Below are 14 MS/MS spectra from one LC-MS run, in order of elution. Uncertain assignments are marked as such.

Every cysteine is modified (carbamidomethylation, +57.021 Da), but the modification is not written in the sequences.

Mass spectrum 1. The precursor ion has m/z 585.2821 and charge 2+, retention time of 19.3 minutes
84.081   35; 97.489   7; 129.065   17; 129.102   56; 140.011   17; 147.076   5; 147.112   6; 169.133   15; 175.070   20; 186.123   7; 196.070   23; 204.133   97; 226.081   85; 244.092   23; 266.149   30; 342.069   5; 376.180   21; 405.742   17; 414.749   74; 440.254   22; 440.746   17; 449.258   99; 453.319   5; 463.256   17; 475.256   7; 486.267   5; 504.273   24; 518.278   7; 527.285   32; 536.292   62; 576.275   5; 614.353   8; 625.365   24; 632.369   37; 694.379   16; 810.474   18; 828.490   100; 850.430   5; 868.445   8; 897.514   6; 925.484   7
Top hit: SSS(ph)PVKKGDGK, probability 99%
Formula: C45H81N14O20P
From protein: Microtubule-associated protein 1B (Map1b, P15205)
Organism: Rattus norvegicus
Order not fixed by the main ion series: P4-V5, G8-D9
Ion assignments: 84.08 imm. K-NH3 | 129.10 y1-H2O | 147.08 a2 | 147.11 y1 | 175.07 b2 | 186.12 y2-H2O | 204.13 y2 | 244.09 b3-H3PO4 | 342.07 b3 | 376.18 y4 | 405.74 y8-H2O++ | 414.75 y8++ | 449.26 y9-H3PO4++ | 453.32 internal PVKK | 486.27 y5-H2O | 504.27 y5 | 536.29 precursor-H3PO4++ | 576.28 precursor-H2O++ | 614.35 y6-H2O | 625.37 internal PVKKGD | 632.37 y6 | 810.47 y8-H2O | 828.49 y8 | 868.45 b9-H3PO4 | 897.51 y9-H3PO4

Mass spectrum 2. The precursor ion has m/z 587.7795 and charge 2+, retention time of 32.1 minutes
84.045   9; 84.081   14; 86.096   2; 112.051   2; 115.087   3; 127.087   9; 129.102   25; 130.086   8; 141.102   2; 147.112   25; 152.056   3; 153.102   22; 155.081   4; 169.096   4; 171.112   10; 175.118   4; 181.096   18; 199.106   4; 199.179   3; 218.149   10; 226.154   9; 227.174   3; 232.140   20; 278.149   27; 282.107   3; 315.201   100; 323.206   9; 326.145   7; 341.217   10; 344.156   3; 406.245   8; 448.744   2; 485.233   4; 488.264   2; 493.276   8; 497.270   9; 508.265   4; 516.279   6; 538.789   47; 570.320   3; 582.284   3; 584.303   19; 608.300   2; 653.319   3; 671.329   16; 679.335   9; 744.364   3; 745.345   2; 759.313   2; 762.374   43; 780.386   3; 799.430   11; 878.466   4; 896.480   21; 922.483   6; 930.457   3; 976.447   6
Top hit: T(ph)PPKSPGDPAK, probability 99%
Formula: C48H80N13O19P
From protein: Tubulin polymerization-promoting protein (Tppp, D3ZQL7)
Organism: Rattus norvegicus
Order not fixed by the main ion series: P6-D8
Ion assignments: 84.08 imm. K-NH3 | 127.09 internal PG-CO | 129.10 y1-H2O | 130.09 y1-NH3 | 141.10 internal PA-CO | 147.11 y1 | 155.08 internal PG | 169.10 internal PA | 181.10 b2-H3PO4 | 218.15 y2 | 226.15 internal PK | 278.15 b3-H3PO4 | 315.20 y3 | 323.21 internal PPK | 406.25 b4-H3PO4 | 448.74 y9++ | 488.26 y10-H2O++ | 493.28 b5-H3PO4 | 497.27 y10++ | 538.79 precursor-H3PO4++ | 582.28 internal PKSPGD | 584.30 y6 | 653.32 y7-H2O | 671.33 y7 | 762.37 b8-H3PO4 | 799.43 y8 | 878.47 y9-H2O | 896.48 y9 | 930.46 b10-H3PO4

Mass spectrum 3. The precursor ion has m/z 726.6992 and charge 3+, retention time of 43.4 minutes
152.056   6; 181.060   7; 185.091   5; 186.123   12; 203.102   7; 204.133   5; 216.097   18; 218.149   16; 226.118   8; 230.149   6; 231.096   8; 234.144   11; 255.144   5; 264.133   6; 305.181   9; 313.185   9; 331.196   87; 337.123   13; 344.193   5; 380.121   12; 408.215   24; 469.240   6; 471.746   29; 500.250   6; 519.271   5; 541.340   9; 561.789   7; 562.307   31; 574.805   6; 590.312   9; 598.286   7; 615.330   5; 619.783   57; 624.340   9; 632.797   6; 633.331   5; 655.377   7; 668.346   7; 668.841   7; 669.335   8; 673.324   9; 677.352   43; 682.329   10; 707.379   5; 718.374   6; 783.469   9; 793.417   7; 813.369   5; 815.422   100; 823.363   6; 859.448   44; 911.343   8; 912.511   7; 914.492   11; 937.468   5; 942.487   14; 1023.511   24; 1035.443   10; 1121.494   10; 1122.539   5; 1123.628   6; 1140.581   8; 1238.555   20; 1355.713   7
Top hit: GKSASS(ph)PKPDTKVPQATAEAK, probability 70%; GKSAS(ph)SPKPDTKVPQATAEAK, probability 20%
From protein: Cell cycle exit and neuronal differentiation protein 1 (Cend1, Q5FVI4)
Organism: Rattus norvegicus
Ion assignments, taking the likeliest candidate: 186.12 b2 | 218.15 y2 | 255.14 b3-H2O | 344.19 b4 | 408.22 y8++ | 469.24 b10-H3PO4++ | 500.25 b6-H3PO4 | 519.27 y5 | 590.31 y6 | 632.80 b12++ | 673.32 b13-H2O++ | 682.33 b13++ | 718.37 y7 | 815.42 y8 | 823.36 b8 | 914.49 y9 | 937.47 b10-H3PO4 | 1035.44 b10 | 1355.71 y13

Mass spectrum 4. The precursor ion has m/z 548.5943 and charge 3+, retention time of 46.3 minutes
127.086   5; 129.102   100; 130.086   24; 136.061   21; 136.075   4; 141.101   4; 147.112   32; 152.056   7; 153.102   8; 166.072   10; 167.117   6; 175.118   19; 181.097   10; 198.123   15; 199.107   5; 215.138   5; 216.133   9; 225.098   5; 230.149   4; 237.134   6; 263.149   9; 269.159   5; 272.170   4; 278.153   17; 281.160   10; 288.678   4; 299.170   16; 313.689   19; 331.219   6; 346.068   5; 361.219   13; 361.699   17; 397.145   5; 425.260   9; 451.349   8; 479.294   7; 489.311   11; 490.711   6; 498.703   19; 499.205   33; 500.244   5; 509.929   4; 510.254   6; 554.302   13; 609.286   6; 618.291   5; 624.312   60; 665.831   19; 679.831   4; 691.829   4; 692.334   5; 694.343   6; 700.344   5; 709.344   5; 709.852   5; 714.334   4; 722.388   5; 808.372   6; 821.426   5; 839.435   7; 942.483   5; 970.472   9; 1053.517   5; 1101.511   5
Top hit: KST(ph)PVRSPGGSTMMK, probability 98%
Formula: C64H115N20O24PS2
From protein: Paralemmin-1 (Palm, Q920Q0)
Organism: Rattus norvegicus
Order not fixed by the main ion series: K1-S2, P4-S7, P8-T12
Ion assignments: 129.10 y1-H2O | 130.09 y1-NH3 | 147.11 y1 | 198.12 b2-H2O | 199.11 b2-NH3 | 216.13 b2 | 278.15 y2 | 299.17 b3-H3PO4 | 397.15 b3 | 609.29 b12-H2O++ | 618.29 b12++ | 624.31 y12++ | 665.83 y13-H3PO4++ | 700.34 b14-H3PO4++ | 709.34 y14-H3PO4++ | 709.85 y14-H3PO4++ M+1 | 808.37 y8

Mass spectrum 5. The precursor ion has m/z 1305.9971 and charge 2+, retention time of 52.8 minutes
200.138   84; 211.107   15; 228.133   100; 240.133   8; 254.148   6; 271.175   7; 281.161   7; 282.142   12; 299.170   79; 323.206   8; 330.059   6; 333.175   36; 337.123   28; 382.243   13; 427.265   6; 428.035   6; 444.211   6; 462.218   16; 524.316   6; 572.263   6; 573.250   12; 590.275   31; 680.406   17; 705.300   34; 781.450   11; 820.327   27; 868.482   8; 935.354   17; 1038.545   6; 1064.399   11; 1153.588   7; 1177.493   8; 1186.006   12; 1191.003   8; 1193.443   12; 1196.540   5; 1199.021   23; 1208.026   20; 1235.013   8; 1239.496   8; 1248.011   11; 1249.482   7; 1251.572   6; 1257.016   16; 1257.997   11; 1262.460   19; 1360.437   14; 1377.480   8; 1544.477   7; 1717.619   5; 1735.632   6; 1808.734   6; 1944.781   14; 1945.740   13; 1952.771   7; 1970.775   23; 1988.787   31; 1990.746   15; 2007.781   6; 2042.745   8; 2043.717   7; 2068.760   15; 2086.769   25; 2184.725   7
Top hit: NLAKPGVTSTS(ph)DS(ph)EEDDDQEGEK, probability 80%; NLAKPGVTST(ph)SDS(ph)EEDDDQEGEK, probability 15%
From protein: PC4 and SFRS1-interacting protein (Psip1, Q812D1)
Organism: Rattus norvegicus
Ion assignments, taking the likeliest candidate: 200.14 a2 | 211.11 b2-NH3 | 228.13 b2 | 254.15 internal PGV | 271.18 a3 | 281.16 b3-H2O | 282.14 b3-NH3 | 299.17 b3 | 333.18 y3 | 382.24 internal KPGV | 427.27 b4 | 444.21 y4-H2O | 462.22 y4 | 524.32 b5 | 572.26 y5-H2O | 573.25 y5-NH3 | 590.28 y5 | 680.41 b7 | 705.30 y6 | 781.45 b8 | 820.33 y7 | 868.48 b9 | 935.35 y8 | 1038.55 b11-H3PO4 | 1064.40 y9 | 1153.59 b12-H3PO4 | 1193.44 y10 | 1257.02 precursor-H3PO4++ | 1262.46 y11-H3PO4 | 1360.44 y11 | 1377.48 y12-H3PO4 | 1544.48 y13-H3PO4 | 2184.73 y19

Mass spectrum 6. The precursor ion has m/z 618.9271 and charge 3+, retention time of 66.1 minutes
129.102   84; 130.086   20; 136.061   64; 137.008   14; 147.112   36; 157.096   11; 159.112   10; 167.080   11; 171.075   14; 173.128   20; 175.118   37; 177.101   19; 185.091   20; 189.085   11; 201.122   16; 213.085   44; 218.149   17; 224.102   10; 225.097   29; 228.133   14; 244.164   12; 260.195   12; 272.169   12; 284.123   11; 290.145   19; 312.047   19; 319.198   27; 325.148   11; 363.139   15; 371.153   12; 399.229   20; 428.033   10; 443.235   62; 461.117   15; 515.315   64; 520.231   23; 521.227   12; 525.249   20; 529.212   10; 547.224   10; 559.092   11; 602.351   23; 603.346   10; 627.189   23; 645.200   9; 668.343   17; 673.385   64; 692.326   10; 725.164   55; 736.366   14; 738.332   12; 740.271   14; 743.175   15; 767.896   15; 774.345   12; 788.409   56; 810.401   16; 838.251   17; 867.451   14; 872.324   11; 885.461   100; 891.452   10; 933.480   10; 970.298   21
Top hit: SHS(ph)S(ph)PSLNPDASPVTAK, probability 95%
Formula: C71H117N21O33P2
From protein: Pleckstrin and Sec7 domain containing 3 (Psd3, A0A8I5Y8H6)
Organism: Rattus norvegicus
Order not fixed by the main ion series: S1-H2, P5-S6, L7-N8, P13-V14
Ion assignments: 129.10 y1-H2O | 130.09 y1-NH3 | 147.11 y1 | 157.10 internal PS-CO | 167.08 internal PS-H2O | 185.09 internal PS | 201.12 y2-NH3 | 213.09 internal PD | 218.15 y2 | 225.10 b2 | 228.13 internal LN | 284.12 internal PDA | 319.20 y3 | 371.15 internal PDAS | 443.24 y9++ | 461.12 b4-H3PO4 | 515.32 y5 | 559.09 b4 | 602.35 y6 | 645.20 b6-H3PO4 | 673.39 y7 | 725.16 b6-H2O | 743.18 b6 | 788.41 y8 | 838.25 b7-H2O | 867.45 y9-H2O | 872.32 b8-H3PO4 | 885.46 y9 | 970.30 b8

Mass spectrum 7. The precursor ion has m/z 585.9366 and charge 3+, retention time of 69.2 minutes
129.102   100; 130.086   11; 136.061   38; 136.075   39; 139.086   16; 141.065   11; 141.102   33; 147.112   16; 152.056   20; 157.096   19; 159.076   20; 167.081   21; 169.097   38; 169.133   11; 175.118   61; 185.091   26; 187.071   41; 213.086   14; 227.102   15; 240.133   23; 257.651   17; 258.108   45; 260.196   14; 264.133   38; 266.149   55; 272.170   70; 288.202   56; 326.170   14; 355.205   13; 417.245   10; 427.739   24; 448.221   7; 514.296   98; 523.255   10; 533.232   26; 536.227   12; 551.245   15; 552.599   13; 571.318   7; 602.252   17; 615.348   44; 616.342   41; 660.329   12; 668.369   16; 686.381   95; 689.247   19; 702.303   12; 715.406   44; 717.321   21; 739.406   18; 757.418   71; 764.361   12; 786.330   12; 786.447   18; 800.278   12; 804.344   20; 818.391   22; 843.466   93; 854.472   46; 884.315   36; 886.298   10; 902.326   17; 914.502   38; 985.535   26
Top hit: SPS(ph)PPPDGSPAATPEIR, probability 60%; S(ph)PSPPPDGSPAATPEIR, probability 35%; SPSPPPDGS(ph)PAATPEIR, probability 5%
From protein: Myc box-dependent-interacting protein 1 (Bin1, O08839)
Organism: Rattus norvegicus
Ion assignments, taking the likeliest candidate: 157.10 a2 | 167.08 b2-H2O | 175.12 y1 | 185.09 b2 | 240.13 internal PAA | 257.65 y4++ | 288.20 y2 | 417.25 y3 | 427.74 y8++ | 448.22 b5-H3PO4 | 514.30 y4 | 551.25 internal PPPDGS | 615.35 y5 | 668.37 y6-H2O | 686.38 y6 | 717.32 b8-H3PO4 | 739.41 y7-H2O | 757.42 y7 | 804.34 b9-H3PO4 | 854.47 y8 | 884.32 b9-H2O | 902.33 b9

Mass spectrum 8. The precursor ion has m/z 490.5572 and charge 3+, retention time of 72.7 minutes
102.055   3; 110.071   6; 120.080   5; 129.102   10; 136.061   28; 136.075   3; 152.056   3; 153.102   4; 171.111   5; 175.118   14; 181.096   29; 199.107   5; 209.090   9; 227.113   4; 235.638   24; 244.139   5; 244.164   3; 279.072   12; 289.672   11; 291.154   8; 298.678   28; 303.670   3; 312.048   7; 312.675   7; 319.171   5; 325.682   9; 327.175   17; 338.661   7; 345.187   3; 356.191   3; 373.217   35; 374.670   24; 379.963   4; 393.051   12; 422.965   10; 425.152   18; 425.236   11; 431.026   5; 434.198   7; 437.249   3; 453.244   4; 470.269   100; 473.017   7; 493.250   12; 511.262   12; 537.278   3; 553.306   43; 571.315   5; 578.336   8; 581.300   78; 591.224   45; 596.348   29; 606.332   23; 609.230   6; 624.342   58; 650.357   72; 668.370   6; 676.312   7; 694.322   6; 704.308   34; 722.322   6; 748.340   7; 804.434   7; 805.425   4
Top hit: SRT(ph)PSLPT(ph)PPTR, probability 95%
Formula: C56H98N18O24P2
Order not fixed by the main ion series: S1-R2, P4-S5, P7-T8, P10-T11
Ion assignments: 171.11 internal PT-CO | 175.12 y1 | 181.10 internal PT-H2O | 199.11 internal PT | 227.11 b2-NH3 | 235.64 y4++ | 244.14 b2 | 279.07 internal T(ph)P | 312.68 b6-H3PO4++ | 325.68 y6-H3PO4++ | 327.18 b3-H3PO4 | 356.19 y3-NH3 | 373.22 y3 | 374.67 y6++ | 425.15 b3 | 453.24 y4-NH3 | 470.27 y4 | 511.26 b5-H3PO4 | 553.31 y5-H3PO4 | 591.22 b5-H2O | 609.23 b5 | 624.34 b6-H3PO4 | 650.36 y6-H3PO4 | 694.32 a6 | 704.31 b6-H2O | 722.32 b6 | 748.34 y6

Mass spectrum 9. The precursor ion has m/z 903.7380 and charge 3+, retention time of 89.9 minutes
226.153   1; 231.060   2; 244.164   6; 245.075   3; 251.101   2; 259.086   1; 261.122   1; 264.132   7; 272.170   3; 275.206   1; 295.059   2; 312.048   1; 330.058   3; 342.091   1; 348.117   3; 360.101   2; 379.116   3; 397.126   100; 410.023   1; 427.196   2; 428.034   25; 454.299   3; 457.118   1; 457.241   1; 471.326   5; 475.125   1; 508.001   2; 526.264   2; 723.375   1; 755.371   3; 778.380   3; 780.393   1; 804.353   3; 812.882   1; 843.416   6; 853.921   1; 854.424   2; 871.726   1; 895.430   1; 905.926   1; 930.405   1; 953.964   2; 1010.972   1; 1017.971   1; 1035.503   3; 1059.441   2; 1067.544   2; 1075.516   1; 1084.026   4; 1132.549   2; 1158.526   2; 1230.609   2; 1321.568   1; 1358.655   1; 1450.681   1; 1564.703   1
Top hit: DYS(ph)PPYVPSHQQYSSSHNTPLPK, probability 90%
Formula: C118H170N31O41P
Order not fixed by the main ion series: D1-S3, V7-Q11, S14-T19, P20-L21, P22-K23
Ion assignments: 226.15 y2-H2O | 244.16 y2 | 251.10 a2 | 348.12 b3-H3PO4 | 454.30 y4 | 755.37 y20+++ | 804.35 b7-H3PO4 | 895.43 y16-H2O++ | 953.96 y17++ | 1035.50 y18++ | 1067.54 y10 | 1075.52 y19-NH3++ | 1084.03 y19++ | 1132.55 y20++ | 1230.61 y11 | 1358.66 y12

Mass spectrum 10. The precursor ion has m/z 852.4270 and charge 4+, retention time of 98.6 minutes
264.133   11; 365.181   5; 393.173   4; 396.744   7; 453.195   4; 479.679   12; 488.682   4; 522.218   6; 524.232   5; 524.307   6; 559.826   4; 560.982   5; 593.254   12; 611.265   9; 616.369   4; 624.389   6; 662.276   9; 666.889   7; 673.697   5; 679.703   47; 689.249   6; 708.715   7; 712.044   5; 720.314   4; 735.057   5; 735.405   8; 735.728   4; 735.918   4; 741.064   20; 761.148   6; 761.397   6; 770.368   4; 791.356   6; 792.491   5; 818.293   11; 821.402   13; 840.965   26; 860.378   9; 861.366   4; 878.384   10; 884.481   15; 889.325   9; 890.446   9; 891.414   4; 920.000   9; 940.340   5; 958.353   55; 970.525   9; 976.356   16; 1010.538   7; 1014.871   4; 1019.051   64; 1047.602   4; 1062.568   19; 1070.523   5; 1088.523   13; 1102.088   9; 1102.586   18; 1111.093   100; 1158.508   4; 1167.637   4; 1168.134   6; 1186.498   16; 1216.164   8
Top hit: TPS(ph)PPEEASPLPSPTASPNHTLAPASPAPVRPR, probability 55%; T(ph)PSPPEEASPLPSPTASPNHTLAPASPAPVRPR, probability 45%
Ion assignments, taking the likeliest candidate: 365.18 b4-H3PO4 | 396.74 y7++ | 453.20 internal PPEE | 524.23 internal PPEEA | 524.31 y10++ | 559.83 y11++ | 560.98 y16+++ | 611.27 internal PPEEAS | 616.37 y12++ | 624.39 y5 | 666.89 y13++ | 679.70 y20+++ | 689.25 b6 | 708.72 y21+++ | 720.31 b7-H3PO4 | 741.06 y22+++ | 761.15 y30++++ | 761.40 y30++++ M+1 | 791.36 b8-H3PO4 | 792.49 y7 | 818.29 b7 | 840.97 y16++ | 878.38 b9-H3PO4 | 884.48 y17++ | 889.33 b8 | 920.00 y18++ | 958.35 b9-H2O | 970.53 y19++ | 976.36 b9 | 1010.54 y20-NH3++ | 1019.05 y20++ | 1047.60 y10 | 1062.57 y21++ | 1088.52 b11-H3PO4 | 1102.09 y22-H2O++ | 1102.59 y22-NH3++ | 1111.09 y22++ | 1158.51 a11 | 1167.64 y23++ | 1168.13 y23++ M+1 | 1186.50 b11 | 1216.16 y24++

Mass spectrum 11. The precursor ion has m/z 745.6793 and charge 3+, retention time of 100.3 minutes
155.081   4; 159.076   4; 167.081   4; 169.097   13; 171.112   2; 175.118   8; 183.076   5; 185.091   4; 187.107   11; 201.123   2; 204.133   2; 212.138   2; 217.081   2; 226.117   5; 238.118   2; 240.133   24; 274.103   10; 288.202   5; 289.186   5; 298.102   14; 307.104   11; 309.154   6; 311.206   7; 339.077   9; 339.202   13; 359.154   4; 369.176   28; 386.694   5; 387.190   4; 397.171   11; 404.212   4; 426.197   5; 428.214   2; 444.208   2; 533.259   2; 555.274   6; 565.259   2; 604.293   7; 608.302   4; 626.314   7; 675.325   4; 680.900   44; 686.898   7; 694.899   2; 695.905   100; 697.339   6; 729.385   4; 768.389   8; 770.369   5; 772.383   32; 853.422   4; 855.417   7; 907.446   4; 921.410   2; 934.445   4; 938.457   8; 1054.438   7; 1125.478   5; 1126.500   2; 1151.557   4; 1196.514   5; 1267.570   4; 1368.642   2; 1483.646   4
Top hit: QADVPAAVTDAAATT(ph)PAAEDAAK, probability 98%
Formula: C90H148N25O39P
From protein: Neuromodulin (Gap43, P07936)
Organism: Rattus norvegicus
Order not fixed by the main ion series: Q1-A11, T14-T15, A21-K23
Ion assignments: 183.08 b2-NH3 | 201.12 y2-NH3 | 240.13 internal PAA | 289.19 y3 | 298.10 b3-NH3 | 339.20 internal VPAA | 359.15 internal TDAA | 369.18 internal PAAE | 386.69 y8++ | 387.19 y4-NH3 | 397.17 b4-NH3 | 404.21 y4 | 428.21 y9-H3PO4++ | 533.26 y5 | 555.27 internal PAAVTD | 565.26 b6-NH3 | 604.29 y6 | 675.33 y7 | 772.38 y8 | 855.42 y9-H3PO4 | 1054.44 y10 | 1125.48 y11 | 1196.51 y12

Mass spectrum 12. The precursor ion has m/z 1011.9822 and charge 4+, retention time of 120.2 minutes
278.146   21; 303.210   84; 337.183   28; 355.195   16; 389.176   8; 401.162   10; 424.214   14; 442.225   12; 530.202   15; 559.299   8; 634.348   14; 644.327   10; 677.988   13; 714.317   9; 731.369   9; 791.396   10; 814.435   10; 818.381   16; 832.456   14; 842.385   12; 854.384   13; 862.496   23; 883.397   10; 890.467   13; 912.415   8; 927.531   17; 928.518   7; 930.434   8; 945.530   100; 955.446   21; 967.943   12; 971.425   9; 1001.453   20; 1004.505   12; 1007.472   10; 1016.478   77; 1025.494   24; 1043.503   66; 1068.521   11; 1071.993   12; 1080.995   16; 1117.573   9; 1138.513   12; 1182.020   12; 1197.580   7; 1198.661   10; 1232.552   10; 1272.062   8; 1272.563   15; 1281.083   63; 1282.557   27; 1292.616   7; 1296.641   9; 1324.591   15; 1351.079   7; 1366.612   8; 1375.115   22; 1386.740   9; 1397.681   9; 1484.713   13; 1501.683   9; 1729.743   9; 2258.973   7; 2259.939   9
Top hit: T(ph)PPKDLPTIPGVTSPTSDEPPMQASQSHLHSSPEDKR, probability 99%
Formula: C169H271N48O63PS
From protein: Eukaryotic translation initiation factor 4E-binding protein 1 (Eif4ebp1, Q62622)
Organism: Rattus norvegicus
Order not fixed by the main ion series: T1-T8, P10-G11, P21-Q26, S27-H28, P33-D35, K36-R37
Ion assignments: 278.15 b3-H3PO4 | 303.21 y2 | 355.20 internal PGVT | 401.16 internal PTSD | 442.23 internal PGVTS | 530.20 internal PTSDE | 634.35 b6-H3PO4 | 644.33 y5 | 677.99 y18+++ | 714.32 b6-H2O | 731.37 y6 | 791.40 b15++ | 818.38 y7 | 832.46 b8-H3PO4 | 854.38 y23+++ | 883.40 y24+++ | 912.42 b8-H2O | 930.43 b8 | 945.53 b9-H3PO4 | 955.45 y8 | 967.94 y17++ | 1001.45 y28+++ | 1007.47 b19++ | 1016.48 y18++ | 1025.49 b9-H2O | 1043.50 b9 | 1068.52 y9 | 1071.99 y19-H2O++ | 1081.00 y19++ | 1138.51 y20++ | 1182.02 y21++ | 1197.58 b11 | 1198.66 b12-H3PO4 | 1232.55 y22++ | 1272.06 y23-H2O++ | 1272.56 y23-NH3++ | 1281.08 y23++ | 1292.62 y11 | 1296.64 b12 | 1324.59 y24++ | 1366.61 y25-NH3++ | 1375.12 y25++ | 1386.74 b14-H3PO4 | 1397.68 b13 | 1484.71 b14 | 1501.68 y28++ | 2258.97 y20-NH3

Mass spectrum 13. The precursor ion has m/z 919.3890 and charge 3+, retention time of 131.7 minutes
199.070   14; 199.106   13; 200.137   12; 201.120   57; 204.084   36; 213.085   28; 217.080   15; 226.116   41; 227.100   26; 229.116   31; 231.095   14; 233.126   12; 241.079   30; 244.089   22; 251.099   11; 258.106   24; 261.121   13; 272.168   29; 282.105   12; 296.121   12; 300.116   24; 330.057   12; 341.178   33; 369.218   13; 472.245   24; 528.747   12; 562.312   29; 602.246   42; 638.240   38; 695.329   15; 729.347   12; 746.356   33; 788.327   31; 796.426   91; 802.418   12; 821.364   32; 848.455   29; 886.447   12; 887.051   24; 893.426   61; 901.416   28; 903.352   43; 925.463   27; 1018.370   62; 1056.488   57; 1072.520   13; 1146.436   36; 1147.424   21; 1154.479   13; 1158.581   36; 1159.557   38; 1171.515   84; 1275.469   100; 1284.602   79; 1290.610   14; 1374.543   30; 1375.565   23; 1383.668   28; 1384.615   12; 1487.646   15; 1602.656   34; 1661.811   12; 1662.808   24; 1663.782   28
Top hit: GRTDGDWDDQEVLDYFS(ph)DKESAK, probability 80%; GRTDGDWDDQEVLDYFSDKES(ph)AK, probability 5%
Ion assignments, taking the likeliest candidate: 199.07 internal TD-H2O | 200.14 y2-H2O | 201.12 y2-NH3 | 217.08 internal TD | 229.12 internal EV | 244.09 internal DQ | 258.11 internal QE | 528.75 y9-H3PO4++ | 562.31 y5 | 602.25 b6 | 638.24 b11++ | 746.36 y7-H3PO4 | 788.33 b7 | 893.43 y8-H3PO4 | 903.35 b8 | 1018.37 b9 | 1056.49 y9-H3PO4 | 1146.44 b10 | 1154.48 y9 | 1171.52 y10-H3PO4 | 1275.47 b11 | 1284.60 y11-H3PO4 | 1374.54 b12 | 1383.67 y12-H3PO4 | 1487.65 b13 | 1602.66 b14

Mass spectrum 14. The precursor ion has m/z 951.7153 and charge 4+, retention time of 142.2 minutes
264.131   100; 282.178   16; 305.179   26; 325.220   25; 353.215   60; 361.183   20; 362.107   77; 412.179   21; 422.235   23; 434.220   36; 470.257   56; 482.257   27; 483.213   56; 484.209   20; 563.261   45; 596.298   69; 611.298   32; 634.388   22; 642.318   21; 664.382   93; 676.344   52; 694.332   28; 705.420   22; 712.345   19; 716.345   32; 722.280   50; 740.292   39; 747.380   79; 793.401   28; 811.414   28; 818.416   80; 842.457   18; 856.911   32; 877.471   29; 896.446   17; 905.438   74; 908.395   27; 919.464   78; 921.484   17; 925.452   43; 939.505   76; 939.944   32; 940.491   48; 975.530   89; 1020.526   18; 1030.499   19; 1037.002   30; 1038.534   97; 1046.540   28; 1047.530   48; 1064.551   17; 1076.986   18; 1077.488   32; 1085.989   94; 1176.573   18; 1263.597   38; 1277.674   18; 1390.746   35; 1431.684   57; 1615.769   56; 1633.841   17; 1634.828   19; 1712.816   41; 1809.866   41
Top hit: DQPAALPLAAEETVNLPPS(ph)PPPSPASEQTAALEEASK, probability 99%
Formula: C162H260N41O62P
From protein: Microtubule-associated protein (Map2, A6KFC4)
Organism: Rattus norvegicus
Order not fixed by the main ion series: D1-A4, P7-A9, A10-L16, P17-S19, P22-S23, P24-A25, A35-K37
Ion assignments: 282.18 internal ALP | 305.18 y3 | 353.22 internal PAAL | 362.11 internal PPS(ph) | 412.18 b4 | 422.24 internal NLPP | 434.22 y4 | 482.26 internal PLAAE | 483.21 b5 | 563.26 y5 | 596.30 b6 | 611.30 internal PLAAEE | 676.34 y6 | 716.35 y14++ | 747.38 y7 | 818.42 y8 | 856.91 y17++ | 877.47 b9 | 905.44 y18++ | 919.46 y9 | 939.94 y19-H3PO4++ | 1030.50 y10-NH3 | 1037.00 y21-H3PO4++ | 1047.53 y10 | 1076.99 y21-H2O++ | 1077.49 y21-H2O++ M+1 | 1085.99 y21++ | 1176.57 y11 | 1263.60 y12 | 1431.68 y14 | 1615.77 y16 | 1633.84 b16 | 1712.82 y17 | 1809.87 y18

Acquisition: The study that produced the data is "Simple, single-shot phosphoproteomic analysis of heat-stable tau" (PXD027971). Species listed for the study: Macaca mulatta and Rattus norvegicus. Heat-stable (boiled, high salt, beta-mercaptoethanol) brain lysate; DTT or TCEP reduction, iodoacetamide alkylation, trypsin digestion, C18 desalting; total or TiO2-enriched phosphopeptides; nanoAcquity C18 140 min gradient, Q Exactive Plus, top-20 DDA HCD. Digestion: trypsin.